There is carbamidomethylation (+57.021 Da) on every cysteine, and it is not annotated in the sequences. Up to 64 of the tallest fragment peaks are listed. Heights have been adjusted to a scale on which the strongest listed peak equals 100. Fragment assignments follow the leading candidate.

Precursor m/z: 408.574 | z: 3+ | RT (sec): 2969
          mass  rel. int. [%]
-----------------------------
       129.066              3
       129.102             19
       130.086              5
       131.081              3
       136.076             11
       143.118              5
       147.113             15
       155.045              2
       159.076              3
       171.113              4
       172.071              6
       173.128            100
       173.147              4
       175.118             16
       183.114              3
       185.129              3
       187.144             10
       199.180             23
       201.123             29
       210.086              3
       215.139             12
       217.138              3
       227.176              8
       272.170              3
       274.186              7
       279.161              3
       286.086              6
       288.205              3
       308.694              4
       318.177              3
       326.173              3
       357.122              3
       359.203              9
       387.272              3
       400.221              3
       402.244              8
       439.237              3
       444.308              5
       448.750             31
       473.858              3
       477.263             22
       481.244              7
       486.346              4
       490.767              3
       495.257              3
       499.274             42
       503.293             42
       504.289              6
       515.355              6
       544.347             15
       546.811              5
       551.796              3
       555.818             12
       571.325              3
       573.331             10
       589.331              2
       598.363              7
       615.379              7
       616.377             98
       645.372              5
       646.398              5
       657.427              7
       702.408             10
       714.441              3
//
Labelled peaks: {"175.118": "y1", "272.170": "y2", "279.161": "y4++", "400.221": "y6++", "448.750": "y7++", "499.274": "y8++", "555.818": "y9++", "227.176": "b2", "546.811": "y9-H2O++", "199.180": "a2"}
Candidate: IITPLEERPR
Chance of being right: 99%
Mods: none
Share of listed intensity explained: 20%
Bond coverage: 7 of 9
Measured neutral mass: 1222.700 Da
Order taken from the database: L5-E6, E7-R8

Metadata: Species: Cricetulus griseus. The sample: strain: CHO-K1 (monoclonal antibody producing); material: cells; medium: SFM-II; treatment: 37 °C (no shift). The proteins had been digested by trypsin. Recorded with HCD fragmentation (instrument: Orbitrap Eclipse).